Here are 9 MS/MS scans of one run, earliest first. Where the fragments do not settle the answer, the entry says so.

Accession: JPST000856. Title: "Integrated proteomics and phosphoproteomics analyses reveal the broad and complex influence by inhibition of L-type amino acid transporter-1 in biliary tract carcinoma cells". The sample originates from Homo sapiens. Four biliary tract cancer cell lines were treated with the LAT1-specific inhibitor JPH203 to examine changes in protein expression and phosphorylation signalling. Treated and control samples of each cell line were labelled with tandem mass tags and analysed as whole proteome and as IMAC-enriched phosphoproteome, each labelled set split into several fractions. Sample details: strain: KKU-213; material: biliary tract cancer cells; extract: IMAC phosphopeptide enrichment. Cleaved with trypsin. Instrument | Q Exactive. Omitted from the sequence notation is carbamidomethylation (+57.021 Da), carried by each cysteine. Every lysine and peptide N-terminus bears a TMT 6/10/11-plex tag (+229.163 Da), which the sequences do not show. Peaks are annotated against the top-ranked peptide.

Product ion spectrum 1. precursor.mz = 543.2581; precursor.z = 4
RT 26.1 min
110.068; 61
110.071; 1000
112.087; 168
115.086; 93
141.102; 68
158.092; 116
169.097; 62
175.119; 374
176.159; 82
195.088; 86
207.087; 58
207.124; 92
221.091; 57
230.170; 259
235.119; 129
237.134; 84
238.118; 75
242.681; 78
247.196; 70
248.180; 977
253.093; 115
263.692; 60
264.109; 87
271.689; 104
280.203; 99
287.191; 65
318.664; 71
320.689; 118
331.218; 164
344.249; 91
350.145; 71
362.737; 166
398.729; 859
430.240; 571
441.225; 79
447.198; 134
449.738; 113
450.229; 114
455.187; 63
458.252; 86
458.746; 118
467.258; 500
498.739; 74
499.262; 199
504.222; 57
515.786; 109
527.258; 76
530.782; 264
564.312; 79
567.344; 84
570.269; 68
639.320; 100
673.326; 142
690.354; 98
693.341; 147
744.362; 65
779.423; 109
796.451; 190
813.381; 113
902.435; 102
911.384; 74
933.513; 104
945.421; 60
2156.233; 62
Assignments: 175.12 -> y1, 430.24 -> y4, 331.22 -> b1, 796.45 -> b5, 398.73 -> b5^2, 933.51 -> b6, 467.26 -> b6^2, 515.79 -> b7^2, 564.31 -> b8^2, 690.35 -> b10^2, 158.09 -> y1-17, 499.26 -> y5-98, 318.66 -> y6-98^2, 693.34 -> y7-98, 945.42 -> y9-98, 570.27 -> y11-98^2, 567.34 -> b3-17, 779.42 -> b5-17, 458.25 -> b6-18^2, 458.75 -> b6-17^2, 141.10 -> internal-PA-28, 169.10 -> internal-PA, 195.09 -> internal-GH, 207.12 -> internal-HP-28, 235.12 -> internal-HP, 253.09 -> internal-DH, 350.15 -> internal-PDH, 447.20 -> internal-PDHP, 504.22 -> internal-PPHDG, 110.07 -> immonium H, 112.09 -> immonium R-17, 230.17 -> whole tag
Top hit: TPRPDHPPHDGHS[+79.9663]PASR
Match probability: 99%

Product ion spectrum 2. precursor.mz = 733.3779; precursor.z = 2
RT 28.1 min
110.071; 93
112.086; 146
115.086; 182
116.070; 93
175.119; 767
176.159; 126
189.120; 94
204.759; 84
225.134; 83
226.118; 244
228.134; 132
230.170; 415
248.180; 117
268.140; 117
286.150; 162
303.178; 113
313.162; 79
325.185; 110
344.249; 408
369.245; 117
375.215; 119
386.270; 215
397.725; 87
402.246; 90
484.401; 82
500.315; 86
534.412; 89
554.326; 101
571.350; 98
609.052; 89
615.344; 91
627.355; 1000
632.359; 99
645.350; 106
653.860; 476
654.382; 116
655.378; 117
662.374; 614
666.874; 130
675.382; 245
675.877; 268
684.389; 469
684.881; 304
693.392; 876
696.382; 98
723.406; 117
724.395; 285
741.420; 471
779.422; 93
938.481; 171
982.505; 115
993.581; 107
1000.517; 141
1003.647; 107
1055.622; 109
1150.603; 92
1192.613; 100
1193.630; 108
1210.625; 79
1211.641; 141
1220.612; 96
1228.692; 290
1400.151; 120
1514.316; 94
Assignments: 175.12 -> y1, 303.18 -> y2, 402.25 -> y3, 627.36 -> y5, 386.27 -> b1, 500.32 -> b2, 571.35 -> b3, 286.15 -> y2-17, 696.38 -> y6-98, 982.51 -> y9-98, 554.33 -> b3-17, 654.38 -> b4-18, 655.38 -> b4-17, 741.42 -> b5-98, 684.39 -> precursor-98^2, 325.19 -> internal-PQV, 112.09 -> immonium R-17, 230.17 -> whole tag
Top hit: RNATS[+79.9663]PQVQR
Match probability: 98%

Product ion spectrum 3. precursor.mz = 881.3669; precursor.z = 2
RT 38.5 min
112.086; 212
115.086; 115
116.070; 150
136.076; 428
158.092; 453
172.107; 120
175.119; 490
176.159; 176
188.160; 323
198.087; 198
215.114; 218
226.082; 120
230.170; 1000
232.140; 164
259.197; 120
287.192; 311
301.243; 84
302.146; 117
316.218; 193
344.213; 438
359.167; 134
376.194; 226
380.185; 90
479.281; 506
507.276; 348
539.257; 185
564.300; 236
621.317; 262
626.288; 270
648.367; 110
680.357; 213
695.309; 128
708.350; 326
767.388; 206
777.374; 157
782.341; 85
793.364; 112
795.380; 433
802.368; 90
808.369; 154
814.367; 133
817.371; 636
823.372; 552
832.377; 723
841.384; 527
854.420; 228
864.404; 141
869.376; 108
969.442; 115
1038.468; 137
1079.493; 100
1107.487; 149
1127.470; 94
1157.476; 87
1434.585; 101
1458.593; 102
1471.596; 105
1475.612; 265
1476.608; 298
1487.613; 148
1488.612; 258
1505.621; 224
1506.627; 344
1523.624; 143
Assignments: 175.12 -> y1, 232.14 -> y2, 376.19 -> y4, 539.26 -> y5, 626.29 -> y6, 287.19 -> b1, 344.21 -> b2, 507.28 -> b3, 564.30 -> b4, 621.32 -> b5, 708.35 -> b6, 795.38 -> b7, 969.44 -> b9, 158.09 -> y1-17, 215.11 -> y2-17, 302.15 -> y3-17, 359.17 -> y4-17, 695.31 -> y7-98, 782.34 -> y8-98, 869.38 -> y9-98, 1157.48 -> y13-98, 777.37 -> b7-18, 864.40 -> b8-18, 1038.47 -> b10-98, 259.20 -> a1, 316.22 -> a2, 479.28 -> a3, 680.36 -> a6, 767.39 -> a7, 832.38 -> precursor-98^2, 112.09 -> immonium R-17, 136.08 -> immonium Y, 230.17 -> whole tag
Top hit: GGYGGSSSSS[+79.9663]SYGSGR
Match probability: 95%

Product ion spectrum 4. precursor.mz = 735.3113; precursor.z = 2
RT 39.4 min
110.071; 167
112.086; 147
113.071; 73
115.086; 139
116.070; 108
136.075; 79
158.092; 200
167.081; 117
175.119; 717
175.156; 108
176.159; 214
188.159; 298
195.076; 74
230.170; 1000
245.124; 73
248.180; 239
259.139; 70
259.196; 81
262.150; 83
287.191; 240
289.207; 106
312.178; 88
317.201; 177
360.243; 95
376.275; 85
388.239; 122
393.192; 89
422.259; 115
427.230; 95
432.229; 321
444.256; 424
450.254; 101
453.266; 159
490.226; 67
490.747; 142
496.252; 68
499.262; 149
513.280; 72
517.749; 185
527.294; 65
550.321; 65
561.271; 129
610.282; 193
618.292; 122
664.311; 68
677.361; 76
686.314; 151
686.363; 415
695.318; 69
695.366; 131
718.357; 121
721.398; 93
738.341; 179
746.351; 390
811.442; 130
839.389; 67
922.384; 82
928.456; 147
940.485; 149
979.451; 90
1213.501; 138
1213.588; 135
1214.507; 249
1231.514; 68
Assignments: 175.12 -> y1, 262.15 -> y2, 393.19 -> y3, 287.19 -> b1, 450.25 -> b2, 610.28 -> b3, 738.34 -> b4, 839.39 -> b5, 158.09 -> y1-17, 245.12 -> y2-17, 922.38 -> y8-98, 979.45 -> b7-98, 259.20 -> a1, 422.26 -> a2, 686.31 -> precursor-98^2, 112.09 -> immonium R-17, 136.08 -> immonium Y, 230.17 -> whole tag
Top hit: GYCQTGT[+79.9663]MSR
Match probability: 95%

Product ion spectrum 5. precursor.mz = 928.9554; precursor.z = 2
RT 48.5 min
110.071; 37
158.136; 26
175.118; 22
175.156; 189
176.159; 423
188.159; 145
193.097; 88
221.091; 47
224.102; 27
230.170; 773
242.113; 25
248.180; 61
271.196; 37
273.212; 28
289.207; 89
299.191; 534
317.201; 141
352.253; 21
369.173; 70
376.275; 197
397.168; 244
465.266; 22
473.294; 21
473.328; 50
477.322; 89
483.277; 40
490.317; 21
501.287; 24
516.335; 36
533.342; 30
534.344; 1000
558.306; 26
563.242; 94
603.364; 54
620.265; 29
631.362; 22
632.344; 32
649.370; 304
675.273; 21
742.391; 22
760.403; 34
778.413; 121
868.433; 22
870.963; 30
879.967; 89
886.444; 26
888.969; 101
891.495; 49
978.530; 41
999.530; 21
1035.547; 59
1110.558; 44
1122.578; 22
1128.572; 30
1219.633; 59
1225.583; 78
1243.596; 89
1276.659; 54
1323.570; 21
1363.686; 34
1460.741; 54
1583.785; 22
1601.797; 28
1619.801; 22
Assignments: 376.28 -> y1, 317.20 -> b1, 501.29 -> b3, 558.31 -> b4, 742.39 -> b6, 886.44 -> b8, 999.53 -> b9, 1128.57 -> b10, 1243.60 -> b11, 516.34 -> y3-98, 631.36 -> y4-98, 760.40 -> y5-98, 483.28 -> b3-18, 868.43 -> b8-18, 1110.56 -> b10-18, 1225.58 -> b11-18, 289.21 -> a1, 473.29 -> a3, 879.97 -> precursor-98^2, 230.17 -> whole tag
Top hit: SPSGPSGSLEN[+0.9840]GT[+79.9663]K
Match probability: 90%

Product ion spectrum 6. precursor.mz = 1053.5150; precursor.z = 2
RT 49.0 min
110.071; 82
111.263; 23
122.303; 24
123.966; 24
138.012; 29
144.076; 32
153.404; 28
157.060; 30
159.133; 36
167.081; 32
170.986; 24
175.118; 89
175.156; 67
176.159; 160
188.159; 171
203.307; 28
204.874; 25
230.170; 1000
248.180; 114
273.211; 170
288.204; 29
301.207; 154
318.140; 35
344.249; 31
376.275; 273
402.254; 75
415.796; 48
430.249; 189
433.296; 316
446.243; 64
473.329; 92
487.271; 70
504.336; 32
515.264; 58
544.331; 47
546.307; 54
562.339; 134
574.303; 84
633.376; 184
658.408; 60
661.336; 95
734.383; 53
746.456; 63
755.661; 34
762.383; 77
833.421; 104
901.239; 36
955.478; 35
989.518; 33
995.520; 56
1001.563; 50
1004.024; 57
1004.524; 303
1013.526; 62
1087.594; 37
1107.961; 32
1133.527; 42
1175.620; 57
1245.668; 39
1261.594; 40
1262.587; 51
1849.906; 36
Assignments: 376.28 -> y1, 433.30 -> y2, 562.34 -> y3, 633.38 -> y4, 746.46 -> y5, 301.21 -> b1, 430.25 -> b2, 487.27 -> b3, 574.30 -> b4, 661.34 -> b5, 762.38 -> b6, 833.42 -> b7, 544.33 -> y3-18, 1087.59 -> y9-98, 1245.67 -> y11-98, 1133.53 -> b11-98, 1261.59 -> b12-98, 273.21 -> a1, 402.25 -> a2, 546.31 -> a4, 734.38 -> a6, 1004.02 -> precursor-98^2, 230.17 -> whole tag, 1004.52 -> precursor-98^2 iso1, 1262.59 -> b12-98 iso1
Top hit: AEGSSTASSGS[+79.9663]QLAEGK at M+1
Match probability: 45%
Alternatives: AEGSSTASS[+79.9663]GSQLAEGK at M+1, probability 40%; AEGSSTAS[+79.9663]SGSQLAEGK at M+1, probability 15%

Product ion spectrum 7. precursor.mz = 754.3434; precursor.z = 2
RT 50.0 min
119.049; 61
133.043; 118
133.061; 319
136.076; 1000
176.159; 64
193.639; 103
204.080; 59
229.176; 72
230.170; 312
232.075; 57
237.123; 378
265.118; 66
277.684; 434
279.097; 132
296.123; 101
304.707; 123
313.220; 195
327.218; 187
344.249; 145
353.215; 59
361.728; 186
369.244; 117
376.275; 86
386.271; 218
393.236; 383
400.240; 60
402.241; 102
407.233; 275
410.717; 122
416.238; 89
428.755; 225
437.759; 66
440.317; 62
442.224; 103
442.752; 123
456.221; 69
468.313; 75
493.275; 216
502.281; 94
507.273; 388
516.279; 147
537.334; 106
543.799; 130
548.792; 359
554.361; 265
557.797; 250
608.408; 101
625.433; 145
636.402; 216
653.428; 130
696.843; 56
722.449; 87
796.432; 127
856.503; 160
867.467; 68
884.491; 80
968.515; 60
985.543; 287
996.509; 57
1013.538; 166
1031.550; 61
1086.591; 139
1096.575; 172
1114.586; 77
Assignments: 133.06 -> y1, 296.12 -> y2, 386.27 -> b1, 456.22 -> b5^2, 279.10 -> y2-17, 468.31 -> b2-17, 554.36 -> b3-98, 653.43 -> b4-98, 407.23 -> b5-98^2, 884.49 -> b6-98, 442.75 -> b6-98^2, 1013.54 -> b7-98, 507.27 -> b7-98^2, 1114.59 -> b8-98, 557.80 -> b8-98^2, 133.04 -> immonium C(cam), 136.08 -> immonium Y, 230.17 -> whole tag
Top hit: RVS[+79.9663]VCAETYN
Match probability: 99%

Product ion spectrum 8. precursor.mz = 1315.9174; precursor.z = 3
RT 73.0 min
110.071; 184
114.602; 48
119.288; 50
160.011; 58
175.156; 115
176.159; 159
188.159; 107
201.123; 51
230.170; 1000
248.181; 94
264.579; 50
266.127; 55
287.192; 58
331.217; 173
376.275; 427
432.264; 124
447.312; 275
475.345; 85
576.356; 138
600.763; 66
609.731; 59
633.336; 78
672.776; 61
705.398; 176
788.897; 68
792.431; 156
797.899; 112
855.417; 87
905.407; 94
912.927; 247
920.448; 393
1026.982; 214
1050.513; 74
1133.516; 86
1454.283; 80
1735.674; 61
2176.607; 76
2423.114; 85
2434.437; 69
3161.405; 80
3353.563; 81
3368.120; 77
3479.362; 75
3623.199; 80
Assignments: 376.28 -> y1, 447.31 -> y2, 576.36 -> y3, 705.40 -> y4, 792.43 -> y5, 1050.51 -> y7, 331.22 -> b1, 432.26 -> b2, 633.34 -> b5, 920.45 -> b8, 797.90 -> b12^2, 855.42 -> b13^2, 912.93 -> b14^2, 1026.98 -> b16^2, 788.90 -> b12-18^2, 230.17 -> whole tag
Top hit: TTGSGATDSKDDDDIDLFGS[+79.9663]DDEEESEEAK
Match probability: 90%

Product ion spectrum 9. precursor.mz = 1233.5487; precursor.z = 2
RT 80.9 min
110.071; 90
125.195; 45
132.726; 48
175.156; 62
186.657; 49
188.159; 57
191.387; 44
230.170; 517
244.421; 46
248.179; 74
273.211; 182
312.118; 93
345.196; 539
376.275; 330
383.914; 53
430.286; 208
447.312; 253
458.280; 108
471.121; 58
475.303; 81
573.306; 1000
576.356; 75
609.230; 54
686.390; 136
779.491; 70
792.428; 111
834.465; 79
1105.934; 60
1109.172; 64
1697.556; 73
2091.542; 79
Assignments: 376.28 -> y1, 447.31 -> y2, 576.36 -> y3, 792.43 -> y5, 345.20 -> b1, 458.28 -> b2, 573.31 -> b3, 686.39 -> b4, 430.29 -> a2, 230.17 -> whole tag
Top hit: DIDLFGS[+79.9663]DDEEESEEAK
Match probability: 95%